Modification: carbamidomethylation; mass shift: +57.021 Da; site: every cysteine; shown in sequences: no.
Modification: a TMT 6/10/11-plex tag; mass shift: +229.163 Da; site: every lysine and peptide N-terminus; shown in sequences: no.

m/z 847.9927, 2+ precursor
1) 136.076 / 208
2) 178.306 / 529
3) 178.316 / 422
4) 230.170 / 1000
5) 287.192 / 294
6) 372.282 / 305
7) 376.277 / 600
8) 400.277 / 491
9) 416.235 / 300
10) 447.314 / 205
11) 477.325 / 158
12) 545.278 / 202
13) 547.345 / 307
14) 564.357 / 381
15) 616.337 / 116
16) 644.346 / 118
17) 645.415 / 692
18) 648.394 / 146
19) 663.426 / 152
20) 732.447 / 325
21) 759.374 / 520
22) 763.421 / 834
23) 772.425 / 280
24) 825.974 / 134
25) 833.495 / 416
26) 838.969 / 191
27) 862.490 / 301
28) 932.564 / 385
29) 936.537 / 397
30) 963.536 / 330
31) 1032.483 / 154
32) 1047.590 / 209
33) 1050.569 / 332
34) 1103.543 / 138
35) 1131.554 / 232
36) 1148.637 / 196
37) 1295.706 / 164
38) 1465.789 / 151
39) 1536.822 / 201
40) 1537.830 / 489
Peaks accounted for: y1 +K (376.277), y2 +A (447.314), y4 +PT (645.415), y5 +S (732.447), y6 +T (833.495), y7 +V (932.564), y8 +N[+0.9840] (1047.590), y9 +T (1148.637), y10 +F (1295.706), b1 +G (287.192), b2 +I (400.277), b3 +F (547.345), b4 +T (648.394), b5 +N[+0.9840] (763.421), b6 +V (862.490), b7 +T (963.536), b8 +S (1050.569), a2 (372.282), whole tag (230.170)
Best candidate: GIFTN[+0.9840]VTSPTAK
How sure: 99%
Molecular formula: C71[13C]8H129N15[15N]2O23
Monoisotopic mass: 1693.9656 Da
Matched intensity: 58%

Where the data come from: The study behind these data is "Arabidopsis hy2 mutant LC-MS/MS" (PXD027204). Organism(s): Arabidopsis thaliana. Seedlings lysed in urea/SDS buffer, FASP digestion, TMT6 labelling, offline pre-fractionation on Ultimate 3000, nano-LC-MS/MS on Orbitrap Fusion Lumos with EASY-nLC; Proteome Discoverer 2.1 and Scaffold Q+. Sample details: strain: Col-4; material: seedlings; genotype: wild type; medium: half-strength Murashige and Skoog, 1% sucrose, agar; fraction: 5. Cleavage enzyme: trypsin. Measured on Orbitrap Fusion Lumos (HCD).